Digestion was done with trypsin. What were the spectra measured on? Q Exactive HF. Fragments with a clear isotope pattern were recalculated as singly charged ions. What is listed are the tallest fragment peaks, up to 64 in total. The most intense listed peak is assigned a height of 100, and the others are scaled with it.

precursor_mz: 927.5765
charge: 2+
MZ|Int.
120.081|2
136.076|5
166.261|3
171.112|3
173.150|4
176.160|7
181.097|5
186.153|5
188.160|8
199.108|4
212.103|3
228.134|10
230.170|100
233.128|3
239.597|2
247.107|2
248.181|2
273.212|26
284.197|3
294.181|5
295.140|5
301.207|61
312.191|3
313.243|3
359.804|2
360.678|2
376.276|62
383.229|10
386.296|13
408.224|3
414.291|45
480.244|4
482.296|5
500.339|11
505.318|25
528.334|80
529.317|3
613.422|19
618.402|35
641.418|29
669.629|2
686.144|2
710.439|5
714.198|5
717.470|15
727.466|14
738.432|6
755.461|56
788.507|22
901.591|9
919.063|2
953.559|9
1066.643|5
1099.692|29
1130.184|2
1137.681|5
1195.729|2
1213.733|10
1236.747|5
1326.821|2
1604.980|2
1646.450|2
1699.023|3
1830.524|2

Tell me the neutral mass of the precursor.
1853.138 Da = 2 × (m/z − 1.00728).

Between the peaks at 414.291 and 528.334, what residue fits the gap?
Subtraction gives 114.043, which matches the residue mass of asparagine (N) (114.043).

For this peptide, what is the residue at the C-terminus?
The residue is lysine (K).

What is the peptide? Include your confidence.
(tmt)-ALNLNPTLAVLEK(tmt)
Posterior probability: 99%
Other candidates: none close

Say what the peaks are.
ion	m/z
int AV	171.112
int PT-H2O	181.097
int PT	199.108
int NP	212.103
int LN	228.134
whole tag	230.170
a1+	273.212
int LAV	284.197
int PTL-H2O	294.181
b1+	301.207
int PTL	312.191
y1+	376.276
int PTLA	383.229
a2+	386.296
b2+	414.291
int PTLAV	482.296
a3+	500.339
y2+	505.318
b3+	528.334
a4+	613.422
y3+	618.402
b4+	641.418
y4+	717.470
a5+	727.466
b5-NH3+	738.432
b5+	755.461
y5+	788.507
y6+	901.591
precursor-NH3++	919.063
b7+	953.559
b8+	1066.643
y8+	1099.692
b9+	1137.681
y9-H2O+	1195.729
y9+	1213.733
b10+	1236.747
y10+	1326.821